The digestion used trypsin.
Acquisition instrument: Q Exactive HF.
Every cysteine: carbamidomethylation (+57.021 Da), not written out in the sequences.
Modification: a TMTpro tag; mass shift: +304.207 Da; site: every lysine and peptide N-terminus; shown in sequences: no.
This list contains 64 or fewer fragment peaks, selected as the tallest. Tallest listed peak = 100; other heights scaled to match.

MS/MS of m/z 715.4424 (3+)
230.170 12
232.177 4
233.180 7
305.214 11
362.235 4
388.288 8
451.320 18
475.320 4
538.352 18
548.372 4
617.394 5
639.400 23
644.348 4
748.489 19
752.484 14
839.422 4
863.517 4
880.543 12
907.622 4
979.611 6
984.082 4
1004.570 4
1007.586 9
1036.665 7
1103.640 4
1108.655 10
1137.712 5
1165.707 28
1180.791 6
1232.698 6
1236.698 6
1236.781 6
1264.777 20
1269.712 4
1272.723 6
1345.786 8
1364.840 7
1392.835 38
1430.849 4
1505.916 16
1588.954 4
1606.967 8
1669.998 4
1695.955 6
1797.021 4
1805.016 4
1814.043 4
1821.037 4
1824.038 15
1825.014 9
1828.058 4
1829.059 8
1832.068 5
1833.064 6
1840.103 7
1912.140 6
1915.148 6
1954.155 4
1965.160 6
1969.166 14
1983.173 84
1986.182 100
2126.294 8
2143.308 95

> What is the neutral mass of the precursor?
M = (m/z − 1.00728) × 3 = 2143.305 Da.

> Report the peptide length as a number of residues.
It contains 11 residues.

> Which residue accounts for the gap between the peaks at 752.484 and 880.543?
A gap of 128.059 fits glutamine (Q), residue mass 128.059.

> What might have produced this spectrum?
GIKEEVQLTSK (0.99)

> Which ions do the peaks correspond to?
305.214 -> intact tag; 362.235 -> b1; 451.320 -> y1; 475.320 -> b2; 538.352 -> y2; 639.400 -> y3; 752.484 -> y4; 863.517 -> y5-17; 880.543 -> y5; 907.622 -> b3; 979.611 -> y6; 1036.665 -> b4; 1108.655 -> y7; 1137.712 -> a5; 1165.707 -> b5; 1236.781 -> a6; 1264.777 -> b6; 1364.840 -> a7; 1392.835 -> b7; 1505.916 -> b8; 1588.954 -> b9-18; 1606.967 -> b9; 1669.998 -> y9

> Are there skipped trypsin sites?
1 altogether: after K3.

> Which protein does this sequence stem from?
Stalled ribosome sensor GCN1 (Gcn1, F1LRI5), residues 819 to 829 (shared; other genes: 1).